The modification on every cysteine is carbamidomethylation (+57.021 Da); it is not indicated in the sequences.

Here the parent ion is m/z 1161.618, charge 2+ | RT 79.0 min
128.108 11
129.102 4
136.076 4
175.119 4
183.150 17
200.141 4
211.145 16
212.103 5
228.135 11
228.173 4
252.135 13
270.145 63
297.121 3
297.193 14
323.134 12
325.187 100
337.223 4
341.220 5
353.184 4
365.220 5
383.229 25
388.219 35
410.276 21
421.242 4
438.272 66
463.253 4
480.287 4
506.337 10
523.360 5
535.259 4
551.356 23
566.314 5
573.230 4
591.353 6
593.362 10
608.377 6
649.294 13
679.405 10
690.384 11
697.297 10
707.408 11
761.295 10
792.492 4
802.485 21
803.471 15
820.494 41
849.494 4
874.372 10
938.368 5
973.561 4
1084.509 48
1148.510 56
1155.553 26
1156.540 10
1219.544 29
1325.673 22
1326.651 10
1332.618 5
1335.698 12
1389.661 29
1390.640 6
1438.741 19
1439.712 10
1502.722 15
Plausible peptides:
#1 (+42.01)-LNLPINIIGLAPLCENM(+15.99)PSGK	0.55
Annotated peaks:
128.108 11 a1
129.102 4 y1-H2O
136.076 4 ?
175.119 4 ?
183.150 17 internal LP-CO
200.141 4 internal NL-CO
211.145 16 internal LP
212.103 5 ?
228.135 11 internal NL
228.173 4 ?
252.135 13 b2-H2O
270.145 63 b2
297.121 3 ?
297.193 14 ?
323.134 12 ?
325.187 100 internal NLP
337.223 4 ?
341.220 5 internal INI
353.184 4 ?
365.220 5 b3-H2O
383.229 25 b3
388.219 35 y4
410.276 21 ?
421.242 4 ?
438.272 66 internal NLPI
463.253 4 b4-NH3
480.287 4 b4
506.337 10 ?
523.360 5 ?
535.259 4 y5
551.356 23 internal PINII
566.314 5 ?
573.230 4 ?
591.353 6 ?
593.362 10 b5
608.377 6 internal PINIIG
649.294 13 y6
679.405 10 ?
690.384 11 b6-NH3
697.297 10 ?
707.408 11 b6
761.295 10 internal PLCENM(+15.99)
792.492 4 a7
802.485 21 b7-H2O
803.471 15 b7-NH3
820.494 41 b7
849.494 4 ?
874.372 10 y8-CH4SO
938.368 5 y8
973.561 4 b9-NH3
1084.509 48 y10-CH4SO
1148.510 56 y10
1155.553 26 y11-CH4SO
1156.540 10 ?
1219.544 29 y11
1325.673 22 ?
1326.651 10 ?
1332.618 5 y12
1335.698 12 ?
1389.661 29 y13
1390.640 6 ?
1438.741 19 y14-CH4SO
1439.712 10 ?
1502.722 15 y14

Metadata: Organism: Homo sapiens. Experimental condition: run type: fraction series; material: kidney cortex biopsy, pooled; fraction: gel slice 13. The peptides come from proteins digested with trypsin. The peptides were measured on Q Exactive HF.